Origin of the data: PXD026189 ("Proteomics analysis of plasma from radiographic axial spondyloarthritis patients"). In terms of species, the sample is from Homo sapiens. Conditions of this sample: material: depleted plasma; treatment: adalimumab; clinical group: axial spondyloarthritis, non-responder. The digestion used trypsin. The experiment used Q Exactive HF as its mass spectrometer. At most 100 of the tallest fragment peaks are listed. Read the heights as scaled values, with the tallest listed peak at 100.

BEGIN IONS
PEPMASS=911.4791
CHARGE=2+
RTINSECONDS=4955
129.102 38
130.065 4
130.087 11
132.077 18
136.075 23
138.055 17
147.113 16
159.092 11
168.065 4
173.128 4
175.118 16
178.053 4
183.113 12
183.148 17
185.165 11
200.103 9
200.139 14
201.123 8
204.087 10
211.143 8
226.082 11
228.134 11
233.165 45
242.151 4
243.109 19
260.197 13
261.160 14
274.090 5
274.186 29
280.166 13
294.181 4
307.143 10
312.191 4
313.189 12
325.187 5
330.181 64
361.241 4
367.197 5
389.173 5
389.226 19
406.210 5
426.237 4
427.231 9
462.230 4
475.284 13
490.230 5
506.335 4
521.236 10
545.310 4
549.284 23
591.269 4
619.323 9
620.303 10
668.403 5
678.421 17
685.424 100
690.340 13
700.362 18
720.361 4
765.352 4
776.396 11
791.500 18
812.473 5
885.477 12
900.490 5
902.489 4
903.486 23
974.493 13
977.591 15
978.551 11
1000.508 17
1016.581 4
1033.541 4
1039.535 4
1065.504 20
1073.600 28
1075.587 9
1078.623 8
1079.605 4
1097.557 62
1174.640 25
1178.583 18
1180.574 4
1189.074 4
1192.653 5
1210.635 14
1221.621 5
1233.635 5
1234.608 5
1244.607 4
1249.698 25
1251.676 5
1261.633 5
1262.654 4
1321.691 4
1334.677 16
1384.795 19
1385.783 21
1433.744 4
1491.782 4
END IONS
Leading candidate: FIQVGVISW(ox)GVVDVC(cam)K, 75%
Precursor neutral mass: 1820.944 Da
Marked peaks: 147.11 y1, 307.14 y2, 406.21 y3, 521.24 y4, 620.30 y5, 776.40 y7, 1065.50 y9, 1178.58 y10, 1334.68 y12, 1433.74 y13, 261.16 b2, 545.31 b5, 129.10 y1-H2O, 130.09 y1-NH3, 233.17 a2, 159.09 W immonium